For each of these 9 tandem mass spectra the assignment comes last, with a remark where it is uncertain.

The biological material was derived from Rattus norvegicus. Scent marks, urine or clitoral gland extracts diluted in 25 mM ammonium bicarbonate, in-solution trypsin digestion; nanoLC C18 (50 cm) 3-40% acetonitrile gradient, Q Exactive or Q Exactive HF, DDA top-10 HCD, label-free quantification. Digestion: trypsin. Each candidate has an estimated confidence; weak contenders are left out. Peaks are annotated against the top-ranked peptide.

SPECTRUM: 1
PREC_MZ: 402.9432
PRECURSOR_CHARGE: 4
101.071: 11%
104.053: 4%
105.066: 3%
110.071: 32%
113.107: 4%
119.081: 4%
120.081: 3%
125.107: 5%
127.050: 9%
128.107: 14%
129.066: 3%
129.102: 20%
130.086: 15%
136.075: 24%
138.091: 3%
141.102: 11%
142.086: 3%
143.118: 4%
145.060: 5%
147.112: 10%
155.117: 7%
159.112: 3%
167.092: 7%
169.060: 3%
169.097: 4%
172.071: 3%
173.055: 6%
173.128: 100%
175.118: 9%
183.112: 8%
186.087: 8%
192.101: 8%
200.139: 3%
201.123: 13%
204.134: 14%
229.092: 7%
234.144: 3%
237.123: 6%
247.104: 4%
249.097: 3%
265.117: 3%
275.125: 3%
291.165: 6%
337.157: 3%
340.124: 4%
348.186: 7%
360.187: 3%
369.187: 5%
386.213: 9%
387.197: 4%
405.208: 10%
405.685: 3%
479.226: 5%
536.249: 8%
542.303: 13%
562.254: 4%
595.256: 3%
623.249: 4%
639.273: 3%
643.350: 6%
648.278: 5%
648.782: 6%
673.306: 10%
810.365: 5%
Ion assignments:
y1 +K: 147.11
y2 +S: 234.14
y3 +G: 291.17
y4 +G: 348.19
y5 +M: 479.23
y6 +H[Carbamidomethyl]: 673.31
y6^2: 337.16
y7 +H: 810.37
y7^2: 405.69
y10^2 +GQQ: 562.25
y12^2 +GD: 648.28
b2 +LS: 201.12
y1-H2O: 129.10
y1-NH3: 130.09
y12-H2O^2: 639.27
b2-H2O: 183.11
a2: 173.13
internal-GS-H2O: 127.05
internal-GS: 145.06
internal-GD: 173.06
internal-GQ: 186.09
Imm-Q: 101.07
Imm-M: 104.05
Imm-H: 110.07
y12^2 iso1: 648.78
Match: LSIGDGQQHH[Carbamidomethyl]MGGSK, 60%; alternatively LSIGDGQQHHM[Carbamidomethyl]GGSK, 10%
Positional isomers that this scan does not fully resolve.

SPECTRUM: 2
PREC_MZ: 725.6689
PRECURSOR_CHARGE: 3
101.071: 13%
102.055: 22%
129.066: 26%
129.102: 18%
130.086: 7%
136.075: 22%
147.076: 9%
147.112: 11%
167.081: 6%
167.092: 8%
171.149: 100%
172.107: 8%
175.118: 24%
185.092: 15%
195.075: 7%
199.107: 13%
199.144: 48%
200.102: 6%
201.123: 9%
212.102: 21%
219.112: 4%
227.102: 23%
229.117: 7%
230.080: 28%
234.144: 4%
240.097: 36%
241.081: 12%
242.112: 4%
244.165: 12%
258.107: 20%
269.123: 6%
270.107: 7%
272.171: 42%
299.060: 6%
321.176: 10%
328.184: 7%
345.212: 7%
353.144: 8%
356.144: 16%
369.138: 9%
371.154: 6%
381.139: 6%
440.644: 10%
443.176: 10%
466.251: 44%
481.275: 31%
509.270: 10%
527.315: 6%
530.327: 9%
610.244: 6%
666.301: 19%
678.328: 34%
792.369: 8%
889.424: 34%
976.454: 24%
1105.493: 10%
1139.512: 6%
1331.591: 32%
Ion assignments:
y1 +R: 175.12
y2 +P: 272.17
y3 +H[Carbamidomethyl]: 466.25
y5 +PD: 678.33
y6 +N: 792.37
y7 +P: 889.42
y8 +S: 976.45
y9 +E: 1105.49
y11 +PE: 1331.59
y11^2: 666.30
b2 +VV: 199.14
b3 +E: 328.18
a2: 171.15
internal-SP-H2O: 167.08
internal-SP: 185.09
internal-TP: 199.11
internal-VE-CO: 201.12
internal-PN: 212.10
internal-PE: 227.10
internal-VE: 229.12
internal-EQ-H2O: 240.10
internal-EQ: 258.11
internal-PEE: 356.14
internal-PEES: 443.18
Imm-Q: 101.07
Imm-E: 102.06
Match: VVEQEGTTPEESPNPDH[Carbamidomethyl]PR, 75%

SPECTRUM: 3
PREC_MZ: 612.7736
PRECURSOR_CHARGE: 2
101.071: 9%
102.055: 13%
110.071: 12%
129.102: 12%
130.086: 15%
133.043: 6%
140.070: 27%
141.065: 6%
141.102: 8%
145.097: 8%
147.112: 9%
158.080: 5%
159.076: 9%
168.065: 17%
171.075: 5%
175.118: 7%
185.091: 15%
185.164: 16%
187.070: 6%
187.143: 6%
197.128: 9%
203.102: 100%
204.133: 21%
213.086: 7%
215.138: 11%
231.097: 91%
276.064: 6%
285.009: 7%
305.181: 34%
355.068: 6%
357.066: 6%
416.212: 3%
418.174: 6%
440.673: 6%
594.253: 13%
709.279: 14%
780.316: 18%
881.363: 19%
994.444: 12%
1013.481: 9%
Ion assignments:
y1 +K: 147.11
y4 +C[Carbamidomethyl]E[Carbamidomethyl]T: 594.25
y5 +D: 709.28
y6 +A: 780.32
y7 +T: 881.36
y8 +L: 994.44
b2 +TE: 231.10
y1-H2O: 129.10
y1-NH3: 130.09
y3-H2O: 416.21
b2-H2O: 213.09
a2: 203.10
internal-AD-CO: 159.08
internal-AD: 187.07
internal-LT-CO: 187.14
internal-LT-H2O: 197.13
internal-LT: 215.14
internal-DC[Carbamidomethyl]: 276.06
Imm-E: 102.06
Imm-C(cam): 133.04
Match: TELTADC[Carbamidomethyl]E[Carbamidomethyl]TK, 40%

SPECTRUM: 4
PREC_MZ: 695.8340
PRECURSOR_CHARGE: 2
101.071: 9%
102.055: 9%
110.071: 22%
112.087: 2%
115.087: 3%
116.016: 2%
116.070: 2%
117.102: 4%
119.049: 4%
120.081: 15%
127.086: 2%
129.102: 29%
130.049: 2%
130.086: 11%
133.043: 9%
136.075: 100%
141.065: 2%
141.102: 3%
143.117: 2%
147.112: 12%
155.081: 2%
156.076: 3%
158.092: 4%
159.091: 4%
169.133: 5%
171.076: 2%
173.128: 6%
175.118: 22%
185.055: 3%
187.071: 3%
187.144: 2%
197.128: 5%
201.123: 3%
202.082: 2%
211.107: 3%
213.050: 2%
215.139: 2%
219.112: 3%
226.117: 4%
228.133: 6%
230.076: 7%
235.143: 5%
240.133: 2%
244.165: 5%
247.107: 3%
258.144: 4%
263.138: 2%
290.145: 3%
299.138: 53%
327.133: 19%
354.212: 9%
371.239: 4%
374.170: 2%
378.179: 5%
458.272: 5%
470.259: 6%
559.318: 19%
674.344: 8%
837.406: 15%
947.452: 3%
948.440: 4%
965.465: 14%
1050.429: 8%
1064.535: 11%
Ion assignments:
y1 +R: 175.12
y3 +PV: 371.24
y4 +S: 458.27
y5 +T: 559.32
y6 +N[Deamidated]: 674.34
y7 +Y: 837.41
y8 +Q: 965.47
y9 +V: 1064.54
b2 +YY: 327.13
y1-NH3: 158.09
y3-NH3: 354.21
y8-H2O: 947.45
y8-NH3: 948.44
a2: 299.14
internal-PV-CO: 169.13
internal-PV: 197.13
internal-VQ: 228.13
internal-YV-CO: 235.14
internal-YV: 263.14
Imm-Q: 101.07
Imm-R-NH3: 112.09
Imm-Y: 136.08
Match: YYVQYN[Deamidated]TSPVR, 99%
Share of listed intensity explained: 59%; Order not shown by the fragments: P9-V10

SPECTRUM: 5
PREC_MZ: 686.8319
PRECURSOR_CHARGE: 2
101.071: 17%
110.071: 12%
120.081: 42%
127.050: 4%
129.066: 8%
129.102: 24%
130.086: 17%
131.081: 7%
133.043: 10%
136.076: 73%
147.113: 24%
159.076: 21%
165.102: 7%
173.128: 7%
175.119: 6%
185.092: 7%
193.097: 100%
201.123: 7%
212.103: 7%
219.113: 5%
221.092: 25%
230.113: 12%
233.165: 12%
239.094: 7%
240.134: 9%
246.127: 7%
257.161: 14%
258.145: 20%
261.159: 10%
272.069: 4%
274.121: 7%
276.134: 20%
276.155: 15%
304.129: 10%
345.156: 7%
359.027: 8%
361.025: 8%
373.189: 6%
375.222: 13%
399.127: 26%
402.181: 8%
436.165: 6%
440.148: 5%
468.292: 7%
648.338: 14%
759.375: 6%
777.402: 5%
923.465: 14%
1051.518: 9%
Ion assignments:
y1 +K: 147.11
y2 +E: 276.16
y3 +V: 375.22
y5 +C[Carbamidomethyl]L: 648.34
y7 +FQ: 923.47
y9 +GA: 1051.52
b2 +GY: 221.09
y1-H2O: 129.10
y1-NH3: 130.09
y2-H2O: 258.15
y6-NH3: 759.38
b3-H2O: 304.13
a2: 193.10
internal-GA: 129.07
internal-TG-CO: 131.08
internal-TG: 159.08
internal-TGA-H2O: 212.10
internal-AF: 219.11
internal-TGA: 230.11
internal-C[Carbamidomethyl]L-CO: 246.13
internal-C[Carbamidomethyl]L: 274.12
internal-FQ: 276.13
internal-C[Carbamidomethyl]LV: 373.19
internal-QC[Carbamidomethyl]L: 402.18
internal-FQC[Carbamidomethyl]: 436.17
Imm-Q: 101.07
Imm-F: 120.08
Imm-C(cam): 133.04
Imm-Y: 136.08
Match: GYTGAFQC[Carbamidomethyl]LVEK, 99%
Share of listed intensity explained: 76%; Cleavage: one end was not made by the enzyme; Order not shown by the fragments: G1-Y2, G4-A5, F6-Q7, C8-L9

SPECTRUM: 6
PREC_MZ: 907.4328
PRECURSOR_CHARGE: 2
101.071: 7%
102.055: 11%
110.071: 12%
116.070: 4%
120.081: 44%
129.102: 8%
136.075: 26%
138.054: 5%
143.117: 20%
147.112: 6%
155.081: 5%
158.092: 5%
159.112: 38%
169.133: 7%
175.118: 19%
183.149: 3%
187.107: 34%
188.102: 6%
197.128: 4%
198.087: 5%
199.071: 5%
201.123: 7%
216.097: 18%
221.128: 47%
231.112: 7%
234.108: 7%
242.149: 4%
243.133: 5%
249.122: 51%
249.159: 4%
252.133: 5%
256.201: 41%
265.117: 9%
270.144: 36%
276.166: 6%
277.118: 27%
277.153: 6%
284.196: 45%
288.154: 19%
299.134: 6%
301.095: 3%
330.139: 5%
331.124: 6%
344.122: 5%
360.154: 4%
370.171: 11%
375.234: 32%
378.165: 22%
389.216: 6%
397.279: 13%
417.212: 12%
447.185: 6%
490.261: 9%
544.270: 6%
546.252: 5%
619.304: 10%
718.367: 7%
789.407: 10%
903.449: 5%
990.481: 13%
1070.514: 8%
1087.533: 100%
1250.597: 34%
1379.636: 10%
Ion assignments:
y1 +R: 175.12
y2 +T: 276.17
y3 +V: 375.23
y4 +D: 490.26
y5 +E: 619.30
y6 +V: 718.37
y7 +A: 789.41
y8 +N: 903.45
y9 +S: 990.48
y10 +P: 1087.53
y10^2: 544.27
y11 +Y: 1250.60
y12 +E: 1379.64
b2 +SV: 187.11
b3 +T: 288.15
y1-NH3: 158.09
y10-NH3: 1070.51
b3-H2O: 270.14
b4-H2O: 417.21
b5-H2O: 546.25
a2: 159.11
internal-VT: 201.12
internal-TF-CO: 221.13
internal-TF-H2O: 231.11
internal-TF: 249.12
internal-FE: 277.12
internal-PSN: 299.13
internal-TFE-H2O: 360.15
internal-PSNA: 370.17
internal-TFE: 378.17
Imm-E: 102.06
Imm-F: 120.08
Imm-Y: 136.08
Match: SVTFEYPSNAVEDVTR, 99%
Share of listed intensity explained: 70%; Taxon: Rattus norvegicus; Cleavage: one end was not made by the enzyme; Order not shown by the fragments: S1-V2

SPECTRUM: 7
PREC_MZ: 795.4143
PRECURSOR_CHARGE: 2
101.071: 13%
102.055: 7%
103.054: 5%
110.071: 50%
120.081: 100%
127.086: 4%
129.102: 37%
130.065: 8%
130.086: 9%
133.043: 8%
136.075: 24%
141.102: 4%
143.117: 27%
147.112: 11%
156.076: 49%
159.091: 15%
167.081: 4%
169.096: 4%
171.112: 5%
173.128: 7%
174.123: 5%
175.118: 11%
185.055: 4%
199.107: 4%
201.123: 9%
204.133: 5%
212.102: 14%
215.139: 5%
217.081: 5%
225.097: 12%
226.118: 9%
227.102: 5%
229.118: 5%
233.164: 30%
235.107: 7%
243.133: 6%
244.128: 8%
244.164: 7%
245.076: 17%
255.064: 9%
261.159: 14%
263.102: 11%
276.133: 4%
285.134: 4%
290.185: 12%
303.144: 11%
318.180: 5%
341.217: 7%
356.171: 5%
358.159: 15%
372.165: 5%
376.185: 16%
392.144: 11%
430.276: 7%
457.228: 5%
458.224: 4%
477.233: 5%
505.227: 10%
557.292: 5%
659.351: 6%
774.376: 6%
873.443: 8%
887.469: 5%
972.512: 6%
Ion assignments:
y1 +H: 156.08
y2 +F: 303.14
y5 +KDL: 659.35
y6 +D: 774.38
y7 +V: 873.44
y8 +V: 972.51
b2 +LF: 261.16
b3 +D: 376.19
b4 +E: 505.23
y2-H2O: 285.13
a2: 233.16
a4: 477.23
internal-DL-CO: 201.12
internal-EL-CO: 215.14
internal-DE-CO: 217.08
internal-DL: 229.12
internal-FD-CO: 235.11
internal-EL: 243.13
internal-DK: 244.13
internal-DE: 245.08
internal-FD: 263.10
internal-DEL: 358.16
internal-FDE: 392.14
internal-DELV: 457.23
internal-VDKD: 458.22
Imm-E: 102.06
Imm-H: 110.07
Imm-F: 120.08
Match: LFDELVVDKDLFH, 99%
Share of listed intensity explained: 57%; Cleavage: one end was not made by the enzyme; Order not shown by the fragments: L1-F2, K9-L11

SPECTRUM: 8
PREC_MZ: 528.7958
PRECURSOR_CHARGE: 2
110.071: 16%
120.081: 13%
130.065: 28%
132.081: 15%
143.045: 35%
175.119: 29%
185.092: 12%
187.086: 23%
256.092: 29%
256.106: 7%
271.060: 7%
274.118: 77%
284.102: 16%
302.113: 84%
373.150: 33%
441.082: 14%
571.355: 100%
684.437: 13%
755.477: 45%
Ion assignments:
y1 +R: 175.12
y5: 571.36
y6 +I: 684.44
y7 +A: 755.48
b2 +DW: 302.11
b3 +A: 373.15
b2-H2O: 284.10
a2: 274.12
internal-PS: 185.09
Match: DWAIPSVIR, 99%
Share of listed intensity explained: 69%; Taxon: Rattus norvegicus; Cleavage: one end was not made by the enzyme; Order not shown by the fragments: D1-W2, P5-I8

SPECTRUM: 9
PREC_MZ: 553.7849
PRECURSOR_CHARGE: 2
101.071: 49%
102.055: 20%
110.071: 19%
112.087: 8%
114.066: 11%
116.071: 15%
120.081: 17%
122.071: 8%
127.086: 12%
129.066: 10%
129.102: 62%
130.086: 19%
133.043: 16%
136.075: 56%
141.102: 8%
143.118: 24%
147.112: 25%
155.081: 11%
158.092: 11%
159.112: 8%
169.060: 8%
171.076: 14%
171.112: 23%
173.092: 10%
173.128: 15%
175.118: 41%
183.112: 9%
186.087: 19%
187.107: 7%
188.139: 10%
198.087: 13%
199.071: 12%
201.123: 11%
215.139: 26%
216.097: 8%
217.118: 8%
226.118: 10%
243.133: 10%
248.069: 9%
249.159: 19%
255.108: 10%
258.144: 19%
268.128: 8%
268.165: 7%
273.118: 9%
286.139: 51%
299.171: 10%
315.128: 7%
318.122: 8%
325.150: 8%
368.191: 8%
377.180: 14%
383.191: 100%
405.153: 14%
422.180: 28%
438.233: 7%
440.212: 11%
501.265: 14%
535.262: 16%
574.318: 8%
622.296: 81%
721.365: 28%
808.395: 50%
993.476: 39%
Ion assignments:
y1 +R: 175.12
y3 +SC[Carbamidomethyl]: 422.18
y4 +I: 535.26
y5 +S: 622.30
y6 +V: 721.37
y7 +S: 808.40
y9 +GQ: 993.48
b2 +IG: 171.11
b3 +Q: 299.17
y1-NH3: 158.09
y2-NH3: 318.12
y3-NH3: 405.15
b4-H2O: 368.19
a2: 143.12
internal-GQS-H2O: 255.11
internal-GQS: 273.12
Imm-Q: 101.07
Imm-R-NH3: 112.09
Imm-C(cam): 133.04
Match: IGQSVSISC[Carbamidomethyl]R, 99%
Share of listed intensity explained: 38%; Cleavage: one end was not made by the enzyme; Order not shown by the fragments: S8-C9